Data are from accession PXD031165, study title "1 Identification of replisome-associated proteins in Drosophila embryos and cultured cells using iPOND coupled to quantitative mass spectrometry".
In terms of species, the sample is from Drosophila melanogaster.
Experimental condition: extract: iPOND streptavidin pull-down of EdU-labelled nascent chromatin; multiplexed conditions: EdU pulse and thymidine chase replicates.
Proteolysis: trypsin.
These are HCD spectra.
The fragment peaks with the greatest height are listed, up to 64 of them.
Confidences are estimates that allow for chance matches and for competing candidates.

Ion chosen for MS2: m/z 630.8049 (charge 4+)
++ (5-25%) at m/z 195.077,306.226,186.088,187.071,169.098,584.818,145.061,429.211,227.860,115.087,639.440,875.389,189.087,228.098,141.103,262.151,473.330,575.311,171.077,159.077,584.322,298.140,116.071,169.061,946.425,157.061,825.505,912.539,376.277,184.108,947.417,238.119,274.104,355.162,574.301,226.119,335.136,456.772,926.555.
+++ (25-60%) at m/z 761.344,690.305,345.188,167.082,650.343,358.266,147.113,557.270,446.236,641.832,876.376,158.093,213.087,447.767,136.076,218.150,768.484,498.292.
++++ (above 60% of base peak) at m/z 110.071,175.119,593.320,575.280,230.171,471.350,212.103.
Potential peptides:
1. K(tmt)LPAEGSTGDNPNANADEM(ox)TSR [0.60]
2. (tmt)-KLPAEGSTGDNPNANADEM(ox)TSR [0.10]
Neutral mass: 2519.190 Da
Peak identities, assuming the first:
175.119  y1
593.320  b10++
575.280  y5-CH4SO
230.171  intact tag
471.350  b2
761.344  y7-CH4SO
690.305  y6-CH4SO
345.188  y3-H2O
650.343  b11++
446.236  y4-CH4SO
641.832  b11-NH3++
158.093  y1-NH3
447.767  b7-H2O++
768.484  b5
498.292  b8-H2O++
639.440  b4
875.389  y8-CH4SO
262.151  y2
298.140  int PAE
946.425  y9-CH4SO
825.505  b6
912.539  b7
274.104  int EGS
355.162  int PAEG
456.772  b7++